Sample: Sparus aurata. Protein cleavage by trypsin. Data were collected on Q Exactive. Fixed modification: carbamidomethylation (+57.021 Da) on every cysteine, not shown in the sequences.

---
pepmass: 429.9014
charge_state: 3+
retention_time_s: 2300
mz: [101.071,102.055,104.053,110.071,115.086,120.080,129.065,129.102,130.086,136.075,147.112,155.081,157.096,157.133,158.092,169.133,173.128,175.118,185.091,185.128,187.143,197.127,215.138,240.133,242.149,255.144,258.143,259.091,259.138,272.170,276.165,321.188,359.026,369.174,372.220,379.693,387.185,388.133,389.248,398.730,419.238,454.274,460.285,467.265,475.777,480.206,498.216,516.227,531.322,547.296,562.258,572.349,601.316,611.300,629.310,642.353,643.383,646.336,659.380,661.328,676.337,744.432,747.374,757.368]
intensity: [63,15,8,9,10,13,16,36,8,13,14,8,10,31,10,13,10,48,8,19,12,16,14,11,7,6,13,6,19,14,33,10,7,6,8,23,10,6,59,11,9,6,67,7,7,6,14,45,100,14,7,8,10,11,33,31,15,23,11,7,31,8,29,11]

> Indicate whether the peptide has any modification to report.
No, nothing to report.

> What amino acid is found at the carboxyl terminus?
Arginine, symbol R.

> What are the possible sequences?
KEEELQAALTR 0.99

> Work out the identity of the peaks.
101.07 Imm-Q | 102.06 Imm-E | 157.13 AL-CO internal | 158.09 y1-NH3+ | 175.12 y1+ | 185.09 b3-H2O++ | 185.13 AL internal | 187.14 LT-CO internal | 197.13 LT-H2O internal | 215.14 LT internal | 240.13 b2-H2O+ | 242.15 LQ internal | 258.14 b2+ | 259.09 EE internal | 259.14 y2-NH3+ | 276.17 y2+ | 321.19 y6-H2O++ | 369.17 b3-H2O+ | 372.22 y3-NH3+ | 387.19 b3+ | 388.13 EEE internal | 389.25 y3+ | 460.29 y4+ | 498.22 b4-H2O+ | 516.23 b4+ | 531.32 y5+ | 601.32 a5+ | 611.30 b5-H2O+ | 629.31 b5+ | 642.35 y6-NH3+ | 659.38 y6+ | 757.37 b6+

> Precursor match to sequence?
Theoretical m/z = 429.9016, thus error = -0.5 ppm.

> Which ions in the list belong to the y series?
y1, y2, y3, y4, y5 and y6.

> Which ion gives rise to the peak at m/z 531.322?
m/z 531.322: y5+, the last 5 residues (AALTR), charge 1+.